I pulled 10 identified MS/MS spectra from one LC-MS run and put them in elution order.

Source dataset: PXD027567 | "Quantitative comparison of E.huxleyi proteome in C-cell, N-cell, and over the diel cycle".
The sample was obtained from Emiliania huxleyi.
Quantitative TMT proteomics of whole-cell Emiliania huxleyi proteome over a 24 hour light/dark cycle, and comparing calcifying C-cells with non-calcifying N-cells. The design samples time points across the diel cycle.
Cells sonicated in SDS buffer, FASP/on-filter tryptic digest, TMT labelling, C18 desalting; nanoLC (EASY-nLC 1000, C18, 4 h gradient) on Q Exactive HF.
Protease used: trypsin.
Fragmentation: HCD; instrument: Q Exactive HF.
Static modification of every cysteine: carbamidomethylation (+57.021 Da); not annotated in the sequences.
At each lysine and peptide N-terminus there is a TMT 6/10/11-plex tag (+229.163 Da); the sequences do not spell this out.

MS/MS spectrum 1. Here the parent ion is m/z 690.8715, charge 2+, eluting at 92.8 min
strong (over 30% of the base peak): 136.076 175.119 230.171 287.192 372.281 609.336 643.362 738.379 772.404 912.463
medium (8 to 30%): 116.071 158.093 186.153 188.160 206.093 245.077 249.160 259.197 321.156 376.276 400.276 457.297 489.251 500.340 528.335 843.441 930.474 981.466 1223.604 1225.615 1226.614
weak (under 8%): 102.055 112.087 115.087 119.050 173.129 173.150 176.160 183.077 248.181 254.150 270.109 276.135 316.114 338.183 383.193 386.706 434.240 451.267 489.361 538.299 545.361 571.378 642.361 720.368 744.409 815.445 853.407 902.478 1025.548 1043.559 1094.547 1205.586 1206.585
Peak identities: b5 643.362 | tag ion 230.171 | y1 175.119 | y6 738.379 | b1 287.192 | imm. Y 136.076 | b6 772.404 | y5 609.336 | b8-H2O 912.463 | a2 372.281 | y2-NH3 321.156 | y1-NH3 158.093 | b2 400.276 | b3 457.297 | b8 930.474 | a1 259.197 | b4 528.335 | b7 843.441 | y9 981.466 | int(DE) 245.077 | a4 500.340 | b9 1043.559 | y6-H2O 720.368 | y3-NH3 434.240 | y2 338.183 | imm. R-NH3 112.087 | int(ADE) 316.114 | y4 538.299 | y3 451.267 | a8 902.478 | b9-H2O 1025.548 | y10 1094.547 | a6 744.409 | imm. E 102.055 | a7 815.445 | y7 853.407
Proposed peptide: GLGADEASLYR [99%]
Calculated monoisotopic mass: 1379.7248 Da
Cleavages seen: 10 of 10
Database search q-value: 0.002
Termini: one end was not made by the enzyme

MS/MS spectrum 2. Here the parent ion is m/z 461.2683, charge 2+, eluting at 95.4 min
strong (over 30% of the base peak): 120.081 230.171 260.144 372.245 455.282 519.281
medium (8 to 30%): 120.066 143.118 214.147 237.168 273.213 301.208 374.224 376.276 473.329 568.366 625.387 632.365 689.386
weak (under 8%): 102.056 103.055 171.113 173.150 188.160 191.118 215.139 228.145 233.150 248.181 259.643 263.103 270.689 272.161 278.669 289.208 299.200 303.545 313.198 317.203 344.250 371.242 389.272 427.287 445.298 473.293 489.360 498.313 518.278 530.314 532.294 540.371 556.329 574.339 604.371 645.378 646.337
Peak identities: b2 372.245 | b3 519.281 | tag ion 230.171 | b3-CH4SO 455.282 | b5-CH4SO 625.387 | b1 301.208 | y1 120.066 | b4-CH4SO 568.366 | b5 689.386 | int(LG-CO) 143.118 | b4 632.365 | a1 273.213 | y2-H2O 215.139 | a2 344.250 | y1-H2O 102.056 | a4 604.371 | y3-H2O 272.161 | y2 233.150 | int(LG) 171.113
Proposed peptide: AAM[Oxidation]LGIT [99%]
Calculated monoisotopic mass: 920.5204 Da
Cleavages seen: 6 of 6
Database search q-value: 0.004
Termini: one end was not made by the enzyme

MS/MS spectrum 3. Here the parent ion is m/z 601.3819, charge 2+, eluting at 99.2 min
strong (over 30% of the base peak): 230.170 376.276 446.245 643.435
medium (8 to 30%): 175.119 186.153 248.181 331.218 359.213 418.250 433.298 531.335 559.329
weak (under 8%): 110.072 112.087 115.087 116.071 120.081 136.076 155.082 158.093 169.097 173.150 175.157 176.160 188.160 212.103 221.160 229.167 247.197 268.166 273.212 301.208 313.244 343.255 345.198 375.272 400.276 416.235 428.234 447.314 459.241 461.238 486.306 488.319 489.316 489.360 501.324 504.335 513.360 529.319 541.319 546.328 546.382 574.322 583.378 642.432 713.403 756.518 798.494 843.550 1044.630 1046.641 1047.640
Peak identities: tag ion 230.170 | y4 643.435 | b2 446.245 | y1 376.276 | b1 359.213 | b3 559.329 | a3 531.335 | a1 331.218 | a2 418.250 | b2-H2O 428.234 | b5 713.403 | y3 546.382 | y2 489.360 | b3-H2O 541.319 | int(PG) 155.082 | y6 843.550 | int(LPG) 268.166 | y5 756.518
Proposed peptide: ESLPGIK [99%]
Calculated monoisotopic mass: 1200.7484 Da
Cleavages seen: 6 of 6
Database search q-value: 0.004
Protein: Uncharacterized protein (EMIHUDRAFT_441122, R1DIG3)
Protein positions: 108-114
Taxon: Emiliania huxleyi
Termini: one end was not made by the enzyme

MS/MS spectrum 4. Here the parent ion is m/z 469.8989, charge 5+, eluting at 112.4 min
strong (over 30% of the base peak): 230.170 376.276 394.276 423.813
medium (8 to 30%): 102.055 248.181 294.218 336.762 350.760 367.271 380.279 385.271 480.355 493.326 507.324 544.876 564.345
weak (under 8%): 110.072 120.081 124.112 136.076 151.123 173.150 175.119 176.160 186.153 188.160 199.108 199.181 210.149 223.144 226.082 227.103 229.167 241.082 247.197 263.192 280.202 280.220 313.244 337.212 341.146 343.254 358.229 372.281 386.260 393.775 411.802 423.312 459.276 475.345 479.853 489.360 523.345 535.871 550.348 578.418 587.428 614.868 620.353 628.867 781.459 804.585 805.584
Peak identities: tag ion 230.170 | b3^2+ 394.276 | y3^2+ 423.813 | y1 376.276 | y4^2+ 480.355 | y2^2+ 367.271 | b5^2+ 507.324 | b3-H2O^2+ 385.271 | b2^2+ 350.760 | b6^2+ 564.345 | imm. E 102.055 | y5^2+ 544.876 | b1^2+ 294.218 | b7^2+ 628.867 | y5-H2O^2+ 535.871 | int(PE) 227.103 | b1 587.428 | b7-NH3^2+ 620.353 | int(PEN) 341.146 | int(PE-CO) 199.108
Proposed peptide: KLSPENEELLKK selected as M+1 [99%]
Calculated monoisotopic mass: 2343.4549 Da
Cleavages seen: 10 of 11
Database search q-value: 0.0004
Protein: ATP synthase subunit alpha, chloroplastic (atpA, Q4G397)
Protein positions: 481-492
Taxon: Emiliania huxleyi

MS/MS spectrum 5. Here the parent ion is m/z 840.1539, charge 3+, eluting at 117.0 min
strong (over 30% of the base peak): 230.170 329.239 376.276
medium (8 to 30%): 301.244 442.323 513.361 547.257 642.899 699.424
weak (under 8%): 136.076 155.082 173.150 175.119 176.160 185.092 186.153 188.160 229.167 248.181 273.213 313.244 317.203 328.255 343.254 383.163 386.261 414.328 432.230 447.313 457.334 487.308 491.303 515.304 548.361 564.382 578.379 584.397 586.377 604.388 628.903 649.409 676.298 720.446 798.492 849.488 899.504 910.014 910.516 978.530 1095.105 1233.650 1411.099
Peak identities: tag ion 230.170 | b1 329.239 | y1 376.276 | a1 301.244 | b2 442.323 | b5 699.424 | b3 513.361 | b8^2+ 642.899 | y2 447.313 | y4 649.409 | b7^2+ 578.379 | y3 548.361 | b4 584.397 | y13^2+ iso1 910.516 | a2 414.328 | y5 720.446 | y10 1233.650 | b6 798.492 | int(VKE) 586.377 | int(VK) 457.334 | y6 849.488 | int(PS) 185.092 | b13^2+ 899.504 | y17^2+ 1095.105 | y7 978.530 | int(KE) 487.308 | y13^2+ 910.014
Proposed peptide: VIAADVKEPSAEEATTAK selected as M+1 [99%]
Calculated monoisotopic mass: 2516.4306 Da
Cleavages seen: 15 of 17
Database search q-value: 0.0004

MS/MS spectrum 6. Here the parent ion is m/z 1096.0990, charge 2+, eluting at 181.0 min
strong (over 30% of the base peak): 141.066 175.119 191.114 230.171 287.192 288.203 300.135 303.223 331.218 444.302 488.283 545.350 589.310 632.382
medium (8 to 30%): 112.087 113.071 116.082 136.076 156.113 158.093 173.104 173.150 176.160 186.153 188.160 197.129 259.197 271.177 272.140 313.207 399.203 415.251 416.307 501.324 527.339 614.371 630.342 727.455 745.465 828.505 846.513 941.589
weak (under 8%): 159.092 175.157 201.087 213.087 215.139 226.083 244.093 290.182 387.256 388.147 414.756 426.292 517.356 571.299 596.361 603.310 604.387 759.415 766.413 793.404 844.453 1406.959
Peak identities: tag ion 230.171 | y2 288.203 | b1 331.218 | y4 488.283 | y1 175.119 | b2 444.302 | b3 545.350 | a1 303.223 | b4 632.382 | b4-H2O 614.371 | a2 416.307 | y2-NH3 271.177 | b5 745.465 | y1-NH3 158.093 | b6 846.513 | b3-H2O 527.339 | imm. R-NH3 112.087 | b6-H2O 828.505 | b5-H2O 727.455 | b7-H2O 941.589 | int(LT-H2O) 197.129 | int(NE) 244.093 | int(NE-H2O) 226.083 | int(AE) 201.087 | a4 604.387 | y7 844.453 | int(LT) 215.139 | b2-H2O 426.292 | a3 517.356 | int(SGNE) 388.147 | y5 603.310
Proposed peptide: TLTSLTISGNEIQDAELR selected as M+1 [99%]
Calculated monoisotopic mass: 2189.1742 Da
Cleavages seen: 11 of 17
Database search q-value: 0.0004
Protein: Uncharacterized protein (EHUX00137_LOCUS42486, R1C5H6)
Protein positions: 184-201
Taxon: Emiliania huxleyi

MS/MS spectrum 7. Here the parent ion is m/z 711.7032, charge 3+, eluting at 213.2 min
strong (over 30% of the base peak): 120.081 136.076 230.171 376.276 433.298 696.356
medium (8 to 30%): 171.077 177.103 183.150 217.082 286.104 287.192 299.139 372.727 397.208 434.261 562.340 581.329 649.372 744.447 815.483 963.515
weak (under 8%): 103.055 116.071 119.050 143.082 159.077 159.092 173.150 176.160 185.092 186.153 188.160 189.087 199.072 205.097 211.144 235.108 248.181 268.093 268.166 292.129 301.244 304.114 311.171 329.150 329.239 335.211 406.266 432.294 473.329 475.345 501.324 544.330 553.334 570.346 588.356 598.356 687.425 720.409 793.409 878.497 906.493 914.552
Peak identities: imm. F 120.081 | y2 433.298 | b4 696.356 | tag ion 230.171 | y1 376.276 | y4 649.372 | y3 562.340 | int(ST-H2O) 171.077 | b7 963.515 | b3 581.329 | b2 434.261 | int(GF-CO) 177.103 | int(PL-CO) 183.150 | int(TD) 217.082 | b1 287.192 | int(STD-H2O) 286.104 | y5 720.409 | a2 406.266 | b5 793.409 | int(PL) 211.144 | int(ST) 189.087 | b6 906.493 | int(TD-H2O) 199.072 | a3 553.334 | int(PLG) 268.166 | y3-H2O 544.330 | int(FS) 235.108 | a6 878.497 | int(AS) 159.077 | int(GF) 205.097 | int(STD) 304.114 | int(GFS) 292.129
Proposed peptide: GFFDPLGFSTDASEGK [99%]
Calculated monoisotopic mass: 2132.0832 Da
Cleavages seen: 12 of 15
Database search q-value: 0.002
Protein: Light harvesting protein (EHUX00137_LOCUS16671, A0A7S3S9H0)
Protein positions: 78-93
Taxon: Emiliania huxleyi
Termini: one end was not made by the enzyme

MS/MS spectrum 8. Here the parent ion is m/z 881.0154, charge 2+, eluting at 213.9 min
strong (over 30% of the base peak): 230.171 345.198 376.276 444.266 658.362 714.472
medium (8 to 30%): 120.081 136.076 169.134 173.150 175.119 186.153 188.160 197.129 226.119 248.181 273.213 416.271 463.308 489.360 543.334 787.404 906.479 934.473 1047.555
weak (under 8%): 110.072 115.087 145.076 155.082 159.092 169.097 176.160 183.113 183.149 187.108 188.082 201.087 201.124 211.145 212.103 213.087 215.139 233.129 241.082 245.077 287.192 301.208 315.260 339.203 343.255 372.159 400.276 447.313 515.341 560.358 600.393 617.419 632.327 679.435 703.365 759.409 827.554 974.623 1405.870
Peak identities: tag ion 230.171 | b1 345.198 | y1 376.276 | b4 658.362 | y4 714.472 | b2 444.266 | a2 416.271 | y2 489.360 | b5 787.404 | b6 934.473 | b3 543.334 | imm. F 120.081 | int(PQ) 226.119 | a6 906.479 | b7 1047.555 | int(LP-CO) 183.149 | int(LPQ) 339.203 | a5 759.409 | a3 515.341 | y5 827.554 | int(DE) 245.077 | y6 974.623 | y3-NH3 600.393 | int(LP) 211.145 | y3 617.419
Proposed peptide: DVVDEFLPQLK [99%]
Calculated monoisotopic mass: 1760.0126 Da
Cleavages seen: 10 of 10
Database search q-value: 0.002
Protein: Uncharacterized protein (EMIHUDRAFT_200099, R1FKM7)
Protein positions: 66-76
Taxon: Emiliania huxleyi
Termini: one end was not made by the enzyme

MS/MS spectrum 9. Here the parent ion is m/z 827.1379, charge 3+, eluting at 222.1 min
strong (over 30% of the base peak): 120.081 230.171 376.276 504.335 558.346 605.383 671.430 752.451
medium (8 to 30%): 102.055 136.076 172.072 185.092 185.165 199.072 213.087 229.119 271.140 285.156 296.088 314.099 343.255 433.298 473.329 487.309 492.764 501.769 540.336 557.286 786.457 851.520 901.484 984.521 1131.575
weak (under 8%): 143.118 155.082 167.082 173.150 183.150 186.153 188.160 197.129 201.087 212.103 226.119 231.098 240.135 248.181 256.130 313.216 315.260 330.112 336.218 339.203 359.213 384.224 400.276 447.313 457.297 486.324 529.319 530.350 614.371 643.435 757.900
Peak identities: y1 376.276 | tag ion 230.171 | y3 605.383 | y2 504.335 | imm. F 120.081 | b4 558.346 | y4 752.451 | b5 671.430 | b7 901.484 | int(NG) 172.072 | b9 1131.575 | b6 786.457 | y2-NH3 487.309 | int(NGL) 285.156 | y5 851.520 | b8-H2O 984.521 | int(TE-H2O) 213.087 | b1 343.255 | int(VNG) 271.140 | b4-H2O 540.336 | imm. E 102.055 | int(ID) 229.119 | b3 457.297 | int(TE) 231.098 | a1 315.260 | b2 400.276 | y2-H2O 486.324 | a4 530.350 | int(LVNG) 384.224 | a5 643.435
Proposed peptide: LGGTIDDTELVNGLVFTQK selected as M+1 [99%]
Calculated monoisotopic mass: 2477.3783 Da
Cleavages seen: 13 of 18
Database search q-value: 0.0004
Protein: T-complex protein 1 subunit delta (EMIHUDRAFT_463324, R1ETU1)
Protein positions: 222-240
Taxon: Emiliania huxleyi

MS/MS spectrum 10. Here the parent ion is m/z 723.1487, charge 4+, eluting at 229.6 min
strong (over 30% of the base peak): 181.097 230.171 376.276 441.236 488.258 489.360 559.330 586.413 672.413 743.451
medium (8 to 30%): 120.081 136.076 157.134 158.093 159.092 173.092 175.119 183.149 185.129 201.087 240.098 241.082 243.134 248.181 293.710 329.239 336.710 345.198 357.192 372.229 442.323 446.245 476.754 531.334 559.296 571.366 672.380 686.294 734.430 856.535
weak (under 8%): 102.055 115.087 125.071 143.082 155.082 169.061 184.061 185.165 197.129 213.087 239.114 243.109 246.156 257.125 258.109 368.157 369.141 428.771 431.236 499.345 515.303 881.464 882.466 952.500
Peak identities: y1 376.276 | y3 586.413 | b3 559.330 | b5 743.451 | b4 672.413 | tag ion 230.171 | y2 489.360 | int(AE) 201.087 | imm. F 120.081 | int(EQ-H2O) 240.098 | y3^2+ 293.710 | imm. W 159.092 | b2 446.245 | int(IA) 185.129 | b6 856.535 | int(IA-CO) 157.134 | a3 531.334 | int(AE-CO) 173.092 | b1 345.198 | imm. E 102.055 | int(EQ) 258.109 | int(QQ) 257.125 | int(DP) 213.087
Proposed peptide: DTLIALAEEQQIPM[Oxidation]GFWDPLK [85%]; alternatively none of these [15%]
Calculated monoisotopic mass: 2888.5400 Da
Cleavages seen: 9 of 20
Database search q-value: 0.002